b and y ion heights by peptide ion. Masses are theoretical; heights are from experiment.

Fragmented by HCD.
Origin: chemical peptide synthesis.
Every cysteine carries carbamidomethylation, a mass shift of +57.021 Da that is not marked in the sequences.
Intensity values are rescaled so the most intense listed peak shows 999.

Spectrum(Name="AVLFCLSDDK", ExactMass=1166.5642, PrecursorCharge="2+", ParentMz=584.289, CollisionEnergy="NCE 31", productMz=np.array([997.4659, 737.3134, 884.3818, 171.1128, 284.1969, 464.1987, 577.2828, 262.1397, 499.2366, 147.1128, 377.1667, 431.2653, 442.6945, 369.1603, 591.2960, 704.3800, 1096.5343, 548.7708, 791.4120]), abundance=np.array([999, 799, 789, 589, 300, 290, 280, 150, 90, 80, 80, 40, 40, 30, 20, 20, 20, 10, 10]), assignment=["y8", "y6", "y7", "b2", "b3", "y4", "y5", "y2", "y8(2+)", "y1", "y3", "b4", "y7(2+)", "y6(2+)", "b5", "b6", "y9", "y9(2+)", "b7"])

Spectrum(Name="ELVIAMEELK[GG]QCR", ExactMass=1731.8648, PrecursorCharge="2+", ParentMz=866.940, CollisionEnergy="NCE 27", productMz=np.array([1278.5929, 1207.5558, 342.2024, 1076.5153, 243.1339, 705.3461, 1391.6770, 947.4727, 696.3421, 818.4301, 463.2082, 745.8763, 639.8001, 335.1496, 526.3235, 455.2864, 175.1190, 802.4184, 915.4492]), abundance=np.array([999, 869, 619, 569, 549, 500, 490, 410, 400, 270, 210, 210, 180, 170, 170, 140, 110, 100, 100]), assignment=["y9", "y8", "b3", "y7", "b2", "y4", "y10", "y6", "y10(2+)", "y5", "y3", "y11(2+)", "y9(2+)", "y2", "b5", "b4", "y1", "y12(2+)", "b8"])

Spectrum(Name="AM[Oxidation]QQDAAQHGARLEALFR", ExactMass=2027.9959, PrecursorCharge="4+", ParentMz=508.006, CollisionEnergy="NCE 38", productMz=np.array([585.3306, 516.8011, 175.1190, 649.3598, 720.3969, 684.8784, 777.9104, 390.5561, 506.3085, 219.0798, 748.4352, 635.3511, 322.1874, 480.6004, 488.2903, 841.9397, 435.2714, 456.9214, 452.7718]), abundance=np.array([999, 939, 659, 400, 380, 320, 260, 230, 200, 150, 130, 100, 90, 90, 90, 50, 40, 40, 30]), assignment=["y10(2+)", "y9(2+)", "y1", "y11(2+)", "y13(2+)", "y12(2+)", "y14(2+)", "y10(3+)", "y4", "b2", "y6", "y5", "y2", "y13(3+)", "y8(2+)", "y15(2+)", "y3", "y12(3+)", "y7(2+)"])

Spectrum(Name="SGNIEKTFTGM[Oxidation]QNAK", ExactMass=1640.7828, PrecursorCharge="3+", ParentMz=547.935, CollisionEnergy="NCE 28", productMz=np.array([635.8085, 664.3083, 765.3560, 259.1037, 692.3505, 145.0608, 571.2872, 749.3719, 1013.4720, 777.8827, 730.3730, 912.4244, 460.2514, 607.2868, 383.1816, 147.1128, 372.1878, 332.6578, 877.4414, 218.1499, 365.6901, 748.3459, 1141.5670, 332.1928, 629.3253]), abundance=np.array([999, 959, 629, 599, 579, 460, 420, 390, 330, 320, 280, 280, 240, 230, 220, 210, 150, 120, 120, 60, 60, 50, 50, 40, 40]), assignment=["y11(2+)", "y6", "y7", "b3", "y12(2+)", "b2", "y10(2+)", "y13(2+)", "y9", "y14(2+)", "b7", "y8", "y4", "y5", "y7(2+)", "y1", "b4", "y6(2+)", "b8", "y2", "b7(2+)", "b14(2+)", "y10", "y3", "b6"])

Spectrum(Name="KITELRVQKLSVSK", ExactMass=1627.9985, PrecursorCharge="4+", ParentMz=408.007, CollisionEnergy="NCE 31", productMz=np.array([420.2453, 234.1448, 694.4170, 643.8932, 579.3719, 463.2804, 533.3293, 386.5837, 484.7980, 333.2133, 147.1128, 500.9751, 548.8455, 968.5887, 267.1683, 242.1863, 371.2345, 420.7687, 472.2766, 522.8298, 494.9716, 661.4243, 331.2158, 585.3607, 648.9036]), abundance=np.array([999, 844, 809, 448, 431, 379, 310, 241, 241, 224, 207, 172, 172, 103, 86, 69, 69, 69, 69, 69, 52, 52, 17, 17, 17]), assignment=["y4", "y2", "y12(2+)", "y11(2+)", "y10(2+)", "y12(3+)", "y5", "y10(3+)", "b8(2+)", "y3", "y1", "y13(3+)", "b9(2+)", "b8", "y5(2+)", "b2", "b6(2+)", "b7(2+)", "b4", "y9(2+)", "b13(3+)", "y6", "y6(2+)", "b5", "b11(2+)"])